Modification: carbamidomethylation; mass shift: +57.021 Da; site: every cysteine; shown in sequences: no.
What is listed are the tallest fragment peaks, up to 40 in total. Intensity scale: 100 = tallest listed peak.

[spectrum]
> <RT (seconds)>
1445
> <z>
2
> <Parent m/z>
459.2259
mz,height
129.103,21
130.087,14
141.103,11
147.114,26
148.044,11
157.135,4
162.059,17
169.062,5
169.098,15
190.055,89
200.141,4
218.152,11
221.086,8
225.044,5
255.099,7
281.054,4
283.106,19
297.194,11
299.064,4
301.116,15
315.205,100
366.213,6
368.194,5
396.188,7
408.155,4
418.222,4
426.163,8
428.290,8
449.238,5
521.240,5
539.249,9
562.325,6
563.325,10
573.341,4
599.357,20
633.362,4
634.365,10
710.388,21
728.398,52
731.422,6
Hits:
  (+42.01)-M(+15.99)EGNLPAK | 99%
Modified residues: acetylation on the N-terminus and oxidation on M1
Molecular formula: C38H64N10O14S
Backbone bonds with an ion: 6 of 7
Species: Homo sapiens
Order taken from the database: G3-N4
Assignments: 129.103 (y1-H2O), 130.087 (y1-NH3), 141.103 (int(PA-CO)), 147.114 (y1), 162.059 (a1), 169.098 (int(PA)), 190.055 (b1), 200.141 (y2-H2O), 218.152 (y2), 255.099 (b2-CH4SO), 283.106 (int(EGN-H2O)), 297.194 (y3-H2O), 301.116 (int(EGN)), 315.205 (y3), 426.163 (b4-CH4SO), 428.290 (y4), 539.249 (b5-CH4SO), 599.357 (y6), 710.388 (y7-H2O), 728.398 (y7)

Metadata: Source species: Homo sapiens. The proteins underwent trypsin digestion. The spectra were recorded with HCD fragmentation.